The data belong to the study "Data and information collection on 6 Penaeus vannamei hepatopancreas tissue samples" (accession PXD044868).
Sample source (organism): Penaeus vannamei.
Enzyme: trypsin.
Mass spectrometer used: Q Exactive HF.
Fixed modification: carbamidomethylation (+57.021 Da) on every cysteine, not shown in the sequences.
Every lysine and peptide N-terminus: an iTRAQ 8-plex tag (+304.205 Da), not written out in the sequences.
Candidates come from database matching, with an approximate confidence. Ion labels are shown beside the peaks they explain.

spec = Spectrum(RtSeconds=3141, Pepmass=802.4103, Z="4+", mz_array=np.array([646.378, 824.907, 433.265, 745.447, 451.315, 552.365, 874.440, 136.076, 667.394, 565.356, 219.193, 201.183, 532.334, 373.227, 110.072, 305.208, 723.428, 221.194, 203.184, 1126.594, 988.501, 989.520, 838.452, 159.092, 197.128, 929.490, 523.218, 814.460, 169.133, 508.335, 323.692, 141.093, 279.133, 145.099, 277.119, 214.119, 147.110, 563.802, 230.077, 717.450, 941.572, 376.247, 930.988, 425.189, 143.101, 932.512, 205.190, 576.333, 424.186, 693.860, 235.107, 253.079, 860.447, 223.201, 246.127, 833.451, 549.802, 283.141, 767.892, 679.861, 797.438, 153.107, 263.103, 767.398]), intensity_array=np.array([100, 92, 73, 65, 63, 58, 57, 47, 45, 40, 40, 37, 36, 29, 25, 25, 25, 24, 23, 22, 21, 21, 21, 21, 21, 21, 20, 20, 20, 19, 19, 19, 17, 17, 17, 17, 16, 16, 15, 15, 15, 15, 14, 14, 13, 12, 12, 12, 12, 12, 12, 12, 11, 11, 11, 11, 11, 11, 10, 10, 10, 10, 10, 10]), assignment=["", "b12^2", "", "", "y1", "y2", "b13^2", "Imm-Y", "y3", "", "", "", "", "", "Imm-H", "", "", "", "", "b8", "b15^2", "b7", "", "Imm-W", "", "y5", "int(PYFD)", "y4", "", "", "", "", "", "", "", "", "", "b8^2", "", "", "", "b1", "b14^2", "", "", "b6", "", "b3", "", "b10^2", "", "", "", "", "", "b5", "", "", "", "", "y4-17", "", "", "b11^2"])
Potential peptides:
  AAEAWVGHPYFDVIDNSTDFDTK (prob. 90%)
Monoisotopic mass: 3205.5818 Da
Precursor error: +9.4 ppm
Explained intensity: 41%
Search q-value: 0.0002
Source protein: NadR/Ttd14 AAA domain-containing protein (C7M84_011928, A0A423T055)
Location: 138-160
Order not shown by the fragments: A2-E3, A4-W5, P9-Y10, N16-T18